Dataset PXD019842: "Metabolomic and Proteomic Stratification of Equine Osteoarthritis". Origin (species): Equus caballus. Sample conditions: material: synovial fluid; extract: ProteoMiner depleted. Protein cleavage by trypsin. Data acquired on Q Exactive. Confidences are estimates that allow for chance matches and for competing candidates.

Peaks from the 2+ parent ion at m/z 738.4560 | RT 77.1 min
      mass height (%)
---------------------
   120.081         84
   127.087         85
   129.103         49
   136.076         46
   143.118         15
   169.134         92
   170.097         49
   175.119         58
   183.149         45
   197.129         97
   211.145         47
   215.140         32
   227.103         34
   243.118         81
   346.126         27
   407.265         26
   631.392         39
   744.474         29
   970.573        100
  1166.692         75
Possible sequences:
- VPLPVPEIPLVFR: secure
PTMs: none | Error: +4.2 ppm | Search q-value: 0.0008 | Protein match: Interferon induced protein 35 (IFI35, A0A9L0T3W4) | Protein positions: 35-47 | Taxon: Equus caballus
Ions assigned: y1 at 175.119, y5 at 631.392, y6 at 744.474, y8 at 970.573, y10 at 1166.692, b2 at 197.129, b4 at 407.265, a2 at 169.134, internal PL-CO at 183.149, internal PL at 211.145, internal PE at 227.103, imm(F) at 120.081